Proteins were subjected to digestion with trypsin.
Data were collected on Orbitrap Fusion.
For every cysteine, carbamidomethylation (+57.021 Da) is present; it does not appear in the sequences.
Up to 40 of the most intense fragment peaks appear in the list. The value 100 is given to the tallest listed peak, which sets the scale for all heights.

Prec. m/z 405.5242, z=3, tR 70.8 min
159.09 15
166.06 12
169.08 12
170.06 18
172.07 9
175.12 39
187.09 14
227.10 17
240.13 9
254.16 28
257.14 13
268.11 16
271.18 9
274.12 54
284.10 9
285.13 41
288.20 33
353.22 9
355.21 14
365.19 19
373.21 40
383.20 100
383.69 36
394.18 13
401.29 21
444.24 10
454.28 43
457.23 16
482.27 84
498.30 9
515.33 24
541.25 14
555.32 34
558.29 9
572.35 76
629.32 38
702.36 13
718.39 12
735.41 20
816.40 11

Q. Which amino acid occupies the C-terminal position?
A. K, that is, lysine.

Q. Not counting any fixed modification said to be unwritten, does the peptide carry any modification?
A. Negative.

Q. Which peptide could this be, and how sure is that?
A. DWFHANAPEK (confidence 0.99)

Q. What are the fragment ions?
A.
- 159.09: Imm-W
- 274.12: a2
- 284.10: b2-H2O
- 373.21: y3
- 383.69: y7++
- 394.18: HANA internal
- 444.24: y4
- 457.23: y8++
- 558.29: y5
- 629.32: y6
Likely co-fragmented peptide: RPEVYGNLLR [z=3] - y1 175.12, b2 254.16, y2 288.20, b3 383.20, y3 401.29, b4 482.27, y4 515.33, y5 572.35, b6 702.36, y6 735.41, b7 816.40